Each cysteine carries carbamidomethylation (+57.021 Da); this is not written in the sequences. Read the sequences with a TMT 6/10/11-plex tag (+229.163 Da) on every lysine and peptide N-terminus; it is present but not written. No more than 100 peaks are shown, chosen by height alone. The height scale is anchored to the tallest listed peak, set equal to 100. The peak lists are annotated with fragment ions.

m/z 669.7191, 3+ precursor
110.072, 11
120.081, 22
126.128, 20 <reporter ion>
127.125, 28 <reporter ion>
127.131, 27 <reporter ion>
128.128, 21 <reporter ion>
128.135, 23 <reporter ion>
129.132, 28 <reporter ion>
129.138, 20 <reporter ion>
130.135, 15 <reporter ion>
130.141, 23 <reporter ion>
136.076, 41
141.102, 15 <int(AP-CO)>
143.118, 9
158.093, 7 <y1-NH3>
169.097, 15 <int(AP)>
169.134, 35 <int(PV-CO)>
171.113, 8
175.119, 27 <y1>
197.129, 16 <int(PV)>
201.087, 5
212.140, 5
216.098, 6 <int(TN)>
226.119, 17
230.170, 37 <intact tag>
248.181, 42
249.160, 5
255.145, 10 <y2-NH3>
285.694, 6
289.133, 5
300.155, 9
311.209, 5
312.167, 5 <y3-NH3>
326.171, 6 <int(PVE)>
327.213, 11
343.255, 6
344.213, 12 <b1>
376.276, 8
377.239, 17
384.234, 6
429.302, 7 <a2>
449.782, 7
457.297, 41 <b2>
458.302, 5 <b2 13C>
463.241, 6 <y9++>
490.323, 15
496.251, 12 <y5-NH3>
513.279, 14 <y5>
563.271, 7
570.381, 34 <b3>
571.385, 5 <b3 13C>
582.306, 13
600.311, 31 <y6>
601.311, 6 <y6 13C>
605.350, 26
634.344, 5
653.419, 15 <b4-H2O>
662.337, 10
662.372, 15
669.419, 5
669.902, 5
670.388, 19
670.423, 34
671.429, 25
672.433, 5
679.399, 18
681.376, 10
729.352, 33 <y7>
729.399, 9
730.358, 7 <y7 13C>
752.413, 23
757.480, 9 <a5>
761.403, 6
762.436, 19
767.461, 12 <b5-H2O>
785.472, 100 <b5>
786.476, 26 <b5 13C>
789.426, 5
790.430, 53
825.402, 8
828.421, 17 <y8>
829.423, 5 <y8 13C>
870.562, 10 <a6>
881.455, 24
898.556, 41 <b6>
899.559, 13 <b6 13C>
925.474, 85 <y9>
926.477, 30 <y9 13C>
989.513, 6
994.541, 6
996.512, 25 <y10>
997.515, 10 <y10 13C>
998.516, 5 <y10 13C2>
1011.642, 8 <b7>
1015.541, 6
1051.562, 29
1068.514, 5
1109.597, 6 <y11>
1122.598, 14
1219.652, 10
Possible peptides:
* NLLTNLLAPVESPSGPR | near certain, 99%
Mods: only the fixed ones
Elemental formula: C86[13C]4H152N23[15N]O27
Calculated monoisotopic mass: 2006.1363 Da
Precursor mass error: -0.4 ppm
Explained intensity: 60%
Bonds covered: 12 of 16
Source protein: Methionine aminopeptidase (map, Q31KE3)
Protein positions: 2-18
Species: Synechococcus elongatus
Residues whose order the peaks leave open: T4-N5, P13-P16

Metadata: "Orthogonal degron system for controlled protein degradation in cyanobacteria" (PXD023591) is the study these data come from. The sample analysed here came from Synechococcus elongatus PCC 7942 = FACHB-805. Recorded for this sample: strain: PCC 7942; method: TMT labelling, nanoLC-MS/MS Q Exactive HF-X, HCD DDA; mixed conditions: uninduced, 2 h induced, 4 h induced degron system (3 replicates each). Peptides were generated by digestion with trypsin.